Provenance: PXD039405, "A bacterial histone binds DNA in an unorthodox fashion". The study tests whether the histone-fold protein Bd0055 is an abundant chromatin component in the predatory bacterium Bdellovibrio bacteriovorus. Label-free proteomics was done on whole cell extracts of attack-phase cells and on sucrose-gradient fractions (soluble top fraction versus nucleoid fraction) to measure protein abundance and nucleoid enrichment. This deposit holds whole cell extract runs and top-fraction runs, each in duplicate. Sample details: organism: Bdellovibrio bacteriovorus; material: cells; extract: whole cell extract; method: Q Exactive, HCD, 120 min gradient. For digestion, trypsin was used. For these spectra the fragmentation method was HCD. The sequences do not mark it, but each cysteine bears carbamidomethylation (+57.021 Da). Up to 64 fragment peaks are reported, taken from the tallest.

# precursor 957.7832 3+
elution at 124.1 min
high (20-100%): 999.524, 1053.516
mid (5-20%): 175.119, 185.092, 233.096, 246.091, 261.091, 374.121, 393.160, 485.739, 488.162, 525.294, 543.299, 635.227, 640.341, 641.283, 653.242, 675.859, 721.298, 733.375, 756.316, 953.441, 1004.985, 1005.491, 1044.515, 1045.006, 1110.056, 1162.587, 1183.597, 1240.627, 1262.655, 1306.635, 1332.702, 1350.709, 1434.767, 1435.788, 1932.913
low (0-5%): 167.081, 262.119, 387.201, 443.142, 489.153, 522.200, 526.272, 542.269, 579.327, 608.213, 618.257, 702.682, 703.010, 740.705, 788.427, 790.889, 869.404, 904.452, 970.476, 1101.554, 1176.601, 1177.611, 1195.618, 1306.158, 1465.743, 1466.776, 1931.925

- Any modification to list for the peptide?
  None.

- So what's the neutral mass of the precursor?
  Computed: 2870.328 Da. Method: (m/z − 1.00728) × 3.

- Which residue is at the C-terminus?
  Arginine [R].

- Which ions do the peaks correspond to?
  y(1) (175.119); y(3) (387.201); y(4) (543.299); y(8) (970.476); y(8)++ (485.739); y(11)++ (640.341); y(12) (1350.709); y(12)++ (675.859); y(13) (1465.743); y(13)++ (733.375); y(14)++ (790.889); y(16)++ (904.452); y(18)++ (1004.985); y(19)++ (1053.516); y(20)++ (1110.056); y(21)++ (1183.597); y(22)++ (1240.627); b(2) (261.091); b(5) (653.242); y(4)-H2O (525.294); y(4)-NH3 (526.272); y(8)-NH3 (953.441); y(11)-NH3 (1262.655); y(12)-H2O (1332.702); y(19)-H2O++ (1044.515); y(19)-NH3++ (1045.006); y(20)-NH3++ (1101.554); b(3)-H2O (374.121); b(4)-H2O (488.162); b(4)-NH3 (489.153); b(5)-H2O (635.227); a(2) (233.096); int PS-H2O (167.081); int PS (185.092); int MN (246.091); int NF (262.119); int MNF (393.160); y(18)++ M+1 (1005.491)

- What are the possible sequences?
  EMMNFLPSNNLDDAPVLPTNDRPDR
Assignment confidence: 99%